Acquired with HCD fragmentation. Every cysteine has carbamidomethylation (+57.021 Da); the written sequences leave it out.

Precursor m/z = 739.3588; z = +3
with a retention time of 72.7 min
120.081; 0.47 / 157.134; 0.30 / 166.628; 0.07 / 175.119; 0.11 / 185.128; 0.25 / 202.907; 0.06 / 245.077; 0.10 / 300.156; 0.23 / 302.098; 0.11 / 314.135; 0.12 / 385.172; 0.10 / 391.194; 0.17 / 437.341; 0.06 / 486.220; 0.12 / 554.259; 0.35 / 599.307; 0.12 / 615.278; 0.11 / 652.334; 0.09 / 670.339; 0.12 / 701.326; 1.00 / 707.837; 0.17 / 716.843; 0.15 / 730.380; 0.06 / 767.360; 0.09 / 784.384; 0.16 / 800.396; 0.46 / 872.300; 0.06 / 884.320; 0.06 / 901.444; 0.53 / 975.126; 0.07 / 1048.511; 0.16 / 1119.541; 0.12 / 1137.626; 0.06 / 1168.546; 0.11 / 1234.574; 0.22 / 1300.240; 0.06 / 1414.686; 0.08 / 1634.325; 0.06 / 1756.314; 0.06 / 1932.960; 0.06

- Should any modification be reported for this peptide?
  No modifications to list.

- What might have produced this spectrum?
  ALDEGIANPTDAFTVFYSER [99%]

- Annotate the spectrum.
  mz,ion
175.119,y1
391.194,y3
554.259,y4
701.326,y5
800.396,y6
901.444,y7
1048.511,y8
1119.541,y9
1234.574,y10
716.843,y12++
185.128,b2
300.156,b3
486.220,b5
599.307,b6
670.339,b7
784.384,b8
1168.546,b12
707.837,y12-H2O++
652.334,b7-H2O
767.360,b8-NH3
157.134,a2
245.077,DE internal
302.098,DEG internal
314.135,PTD internal
385.172,PTDA internal
120.081,F immonium

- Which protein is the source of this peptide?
  Aminoacylase-1 (ACY1, Q03154), residues 172 to 191.

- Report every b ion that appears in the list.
  b2, b3, b5, b6, b7, b8 and b12.